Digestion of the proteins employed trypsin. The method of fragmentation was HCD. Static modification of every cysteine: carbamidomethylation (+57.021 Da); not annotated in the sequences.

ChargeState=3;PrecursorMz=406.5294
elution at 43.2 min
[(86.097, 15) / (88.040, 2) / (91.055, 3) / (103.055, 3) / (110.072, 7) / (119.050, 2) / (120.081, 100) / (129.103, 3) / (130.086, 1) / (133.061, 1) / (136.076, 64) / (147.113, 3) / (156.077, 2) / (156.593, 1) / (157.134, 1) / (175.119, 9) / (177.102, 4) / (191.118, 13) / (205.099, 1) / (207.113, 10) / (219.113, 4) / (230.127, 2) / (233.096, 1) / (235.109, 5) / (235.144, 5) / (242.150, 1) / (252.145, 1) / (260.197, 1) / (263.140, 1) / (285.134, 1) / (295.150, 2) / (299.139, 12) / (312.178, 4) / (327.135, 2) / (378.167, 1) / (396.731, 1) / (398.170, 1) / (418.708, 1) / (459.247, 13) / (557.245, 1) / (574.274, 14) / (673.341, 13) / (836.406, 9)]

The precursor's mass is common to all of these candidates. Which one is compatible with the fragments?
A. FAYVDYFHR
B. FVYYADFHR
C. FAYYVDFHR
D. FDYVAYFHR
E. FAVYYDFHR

Answer: C
Ion types: b and y; matched: 8 for A, 6 for B, 10 for C, 5 for D and 7 for E.

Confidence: high
Fragment assignments: 175.12 [y1]; 312.18 [y2]; 156.59 [y2^2+]; 459.25 [y3]; 230.13 [y3^2+]; 574.27 [y4]; 673.34 [y5]; 836.41 [y6]; 418.71 [y6^2+]; 219.11 [b2]; 295.15 [y2-17]; 557.25 [y4-17]; 191.12 [a2]; 207.11 [internal AY-28]; 235.11 [internal AY]; 235.14 [internal YV-28]; 263.14 [internal YV]; 285.13 [internal FH]; 299.14 [internal YY-28]; 327.14 [internal YY]; 378.17 [internal YVD]; 398.17 [internal AYY]; 88.04 [imm. D]; 110.07 [imm. H]; 120.08 [imm. F]; 136.08 [imm. Y]